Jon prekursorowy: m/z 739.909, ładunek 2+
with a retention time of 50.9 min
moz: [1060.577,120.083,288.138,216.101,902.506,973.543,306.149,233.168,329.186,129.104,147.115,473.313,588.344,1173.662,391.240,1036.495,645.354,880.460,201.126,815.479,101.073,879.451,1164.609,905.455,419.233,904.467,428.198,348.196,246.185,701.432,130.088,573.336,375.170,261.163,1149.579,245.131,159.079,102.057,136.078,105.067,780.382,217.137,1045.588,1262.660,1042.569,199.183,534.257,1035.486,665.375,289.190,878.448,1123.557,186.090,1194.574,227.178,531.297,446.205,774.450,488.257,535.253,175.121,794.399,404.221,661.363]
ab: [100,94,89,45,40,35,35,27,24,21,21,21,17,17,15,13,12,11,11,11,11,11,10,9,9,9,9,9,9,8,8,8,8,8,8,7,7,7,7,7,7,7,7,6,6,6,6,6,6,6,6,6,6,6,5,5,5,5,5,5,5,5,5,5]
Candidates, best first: {"ASFISASNIDGGIVK": 0.99}
Mods: none; Backbone bonds with an ion: 11 of 14; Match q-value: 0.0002; Taxon: Carnobacterium maltaromaticum; Measured neutral mass: 1477.803 Da
Fragment ions: imm. F 120.083 | y1-H2O 129.104 | y1-NH3 130.088 | y1 147.115 | b2 159.079 | internal-IS 201.126 | internal-FI-CO 233.168 | y2 246.185 | internal-FI 261.163 | b3-H2O 288.138 | b3 306.149 | internal-SFI 348.196 | a4 391.240 | b4 419.233 | y5 473.313 | b5-H2O 488.257 | y6 588.344 | y7 701.432 | y8 815.479 | y9 902.506 | y10 973.543 | y11-H2O 1042.569 | y11 1060.577 | y12 1173.662

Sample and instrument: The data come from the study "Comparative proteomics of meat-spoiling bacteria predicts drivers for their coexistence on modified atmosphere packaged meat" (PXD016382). Experimental condition: material: bacterial cells; medium: meat simulation medium; time: exponential growth phase. The sample was digested using trypsin. The instrument was Q Exactive HF-X, and the fragmentation method was HCD.